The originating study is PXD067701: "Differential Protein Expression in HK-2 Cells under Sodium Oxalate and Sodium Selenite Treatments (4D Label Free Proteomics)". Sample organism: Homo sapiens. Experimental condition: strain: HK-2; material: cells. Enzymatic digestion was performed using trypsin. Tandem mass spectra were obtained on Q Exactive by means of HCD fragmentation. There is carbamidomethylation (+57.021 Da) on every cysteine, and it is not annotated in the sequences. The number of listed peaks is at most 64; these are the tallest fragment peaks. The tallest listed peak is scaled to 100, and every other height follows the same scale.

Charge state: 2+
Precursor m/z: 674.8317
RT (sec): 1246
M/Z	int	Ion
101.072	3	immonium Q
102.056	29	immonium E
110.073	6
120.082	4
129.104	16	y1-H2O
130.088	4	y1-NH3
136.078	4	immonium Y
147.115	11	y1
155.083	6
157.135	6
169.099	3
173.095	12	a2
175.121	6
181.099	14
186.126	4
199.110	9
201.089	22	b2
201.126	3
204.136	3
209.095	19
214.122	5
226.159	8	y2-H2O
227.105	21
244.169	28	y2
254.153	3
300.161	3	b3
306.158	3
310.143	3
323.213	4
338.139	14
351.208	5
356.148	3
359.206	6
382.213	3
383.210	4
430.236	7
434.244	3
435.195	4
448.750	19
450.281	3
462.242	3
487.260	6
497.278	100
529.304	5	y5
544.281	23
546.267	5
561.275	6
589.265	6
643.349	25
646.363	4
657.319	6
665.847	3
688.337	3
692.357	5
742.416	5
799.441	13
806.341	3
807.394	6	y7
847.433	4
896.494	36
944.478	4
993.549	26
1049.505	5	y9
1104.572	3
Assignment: AEVNQDYGLDPK [almost certain]
Elemental formula: C58H89N15O22 | Theoretical neutral mass: 1347.6307 Da | Precursor error: +13.5 ppm | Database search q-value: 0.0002 | Protein's organism: Homo sapiens | Specificity: one end was not made by the enzyme